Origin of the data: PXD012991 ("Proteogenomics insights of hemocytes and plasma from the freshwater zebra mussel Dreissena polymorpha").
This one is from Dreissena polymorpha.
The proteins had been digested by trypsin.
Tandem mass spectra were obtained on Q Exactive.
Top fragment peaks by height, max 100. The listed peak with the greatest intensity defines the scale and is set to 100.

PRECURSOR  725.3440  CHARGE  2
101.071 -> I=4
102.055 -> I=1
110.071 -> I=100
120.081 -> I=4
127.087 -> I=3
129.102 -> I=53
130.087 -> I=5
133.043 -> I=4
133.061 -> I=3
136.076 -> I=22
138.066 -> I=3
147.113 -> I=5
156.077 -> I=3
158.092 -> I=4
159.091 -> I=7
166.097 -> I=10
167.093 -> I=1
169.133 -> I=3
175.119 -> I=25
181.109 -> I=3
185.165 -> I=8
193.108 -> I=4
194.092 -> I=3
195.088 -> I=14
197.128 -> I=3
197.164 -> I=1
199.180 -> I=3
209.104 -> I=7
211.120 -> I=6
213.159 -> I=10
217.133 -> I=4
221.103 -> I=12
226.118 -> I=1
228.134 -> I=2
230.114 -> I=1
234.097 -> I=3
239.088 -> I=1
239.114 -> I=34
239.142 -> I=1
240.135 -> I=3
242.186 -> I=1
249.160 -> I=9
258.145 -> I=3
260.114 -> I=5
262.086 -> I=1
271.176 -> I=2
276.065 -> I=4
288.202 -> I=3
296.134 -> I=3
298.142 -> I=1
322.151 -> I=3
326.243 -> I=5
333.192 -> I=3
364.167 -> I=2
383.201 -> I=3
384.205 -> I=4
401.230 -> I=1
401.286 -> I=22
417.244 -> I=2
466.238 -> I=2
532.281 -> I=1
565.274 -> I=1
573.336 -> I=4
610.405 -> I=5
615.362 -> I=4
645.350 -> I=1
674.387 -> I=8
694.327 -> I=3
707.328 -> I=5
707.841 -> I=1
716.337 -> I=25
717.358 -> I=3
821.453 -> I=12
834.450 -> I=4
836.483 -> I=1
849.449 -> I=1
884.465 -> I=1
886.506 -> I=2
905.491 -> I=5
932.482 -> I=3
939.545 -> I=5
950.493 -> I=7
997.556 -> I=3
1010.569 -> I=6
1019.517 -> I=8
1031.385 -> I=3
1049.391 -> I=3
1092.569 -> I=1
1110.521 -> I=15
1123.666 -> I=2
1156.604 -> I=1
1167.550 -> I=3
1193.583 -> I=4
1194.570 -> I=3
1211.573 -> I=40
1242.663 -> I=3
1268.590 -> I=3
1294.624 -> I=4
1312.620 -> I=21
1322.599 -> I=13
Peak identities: 175.119 y1+ +R, 288.202 y2+ +L, 401.286 y3+ +I, 573.336 y5+ +GD, 674.387 y6+ +T, 821.453 y7+ +F, 950.493 y8+ +E, 1110.521 y9+ +C(+57.02), 1211.573 y10+ +T, 1312.620 y11+ +T, 239.114 b2+ +HT, 1049.391 b9+, 158.092 y1-NH3+, 271.176 y2-NH3+, 932.482 y8-H2O+, 221.103 b2-H2O+, 322.151 b3-H2O+, 1031.385 b9-H2O+, 211.120 a2+, 716.337 precursor-H2O++, 262.086 int(TC(+57.02)), 102.055 imm E, 110.071 imm H, 120.081 imm F, 133.043 imm C(cam)
Best candidate: HTTC(+57.02)EFTGDILR
Estimated probability: 99%
Modifications: carbamidomethylation on C4 | Molecular formula: C61H96N18O21S | Monoisotopic mass: 1448.6718 Da | Precursor mass error: +1.1 ppm | Share of listed intensity explained: 51% | Backbone bonds with an ion: 10 of 11 | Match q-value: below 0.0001 | Precursor neutral mass: 1448.673 Da | Residues whose order the peaks leave open: G8-D9